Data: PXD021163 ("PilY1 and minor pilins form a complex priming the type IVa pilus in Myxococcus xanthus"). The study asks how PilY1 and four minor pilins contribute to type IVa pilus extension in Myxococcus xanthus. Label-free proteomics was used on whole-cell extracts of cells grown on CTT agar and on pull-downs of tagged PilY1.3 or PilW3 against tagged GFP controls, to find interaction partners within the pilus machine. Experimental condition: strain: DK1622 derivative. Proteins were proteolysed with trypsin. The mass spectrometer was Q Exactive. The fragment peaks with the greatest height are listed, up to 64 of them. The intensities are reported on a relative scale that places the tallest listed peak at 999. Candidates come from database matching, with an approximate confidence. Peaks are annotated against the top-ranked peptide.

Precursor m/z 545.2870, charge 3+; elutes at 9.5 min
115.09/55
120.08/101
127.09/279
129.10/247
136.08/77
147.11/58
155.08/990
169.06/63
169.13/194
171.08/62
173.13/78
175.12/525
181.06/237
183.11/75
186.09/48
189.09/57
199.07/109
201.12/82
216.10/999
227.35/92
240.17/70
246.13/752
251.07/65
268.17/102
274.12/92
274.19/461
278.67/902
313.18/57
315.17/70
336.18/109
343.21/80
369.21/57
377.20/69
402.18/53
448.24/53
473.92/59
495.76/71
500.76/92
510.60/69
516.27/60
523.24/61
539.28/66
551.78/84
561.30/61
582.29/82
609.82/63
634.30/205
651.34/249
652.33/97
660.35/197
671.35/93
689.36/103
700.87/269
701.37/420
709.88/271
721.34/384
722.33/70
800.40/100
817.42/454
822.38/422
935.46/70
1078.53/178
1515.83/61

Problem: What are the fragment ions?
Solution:
175.12,y1+
343.21,y3+
278.67,y5++
671.35,y6+
336.18,y6++
495.76,y8++
609.82,y10++
660.35,y11++
709.88,y12++
216.10,b2+
315.17,b3+
1078.53,b9+
551.78,y9-NH3++
651.34,y11-H2O++
700.87,y12-H2O++
701.37,y12-NH3++
199.07,b2-NH3+
539.28,precursor-H2O+++
173.13,int(VT-CO)
183.11,int(VT-H2O)
201.12,int(VT)
136.08,immonium Y

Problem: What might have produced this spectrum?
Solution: SQVTVEYRDGRPAR (prob. 99%)

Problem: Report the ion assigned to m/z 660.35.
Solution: The peak at m/z 660.35 comes from y11++, that is, the last 11 residues (TVEYRDGRPAR), charge 2+.

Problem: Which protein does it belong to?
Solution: S-adenosylmethionine synthase (metK, Q1CY83), residues 165 to 178.

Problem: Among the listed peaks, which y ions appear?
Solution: y1, y3, y5, y6, y8, y10, y11 and y12.

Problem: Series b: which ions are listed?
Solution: b2, b3 and b9.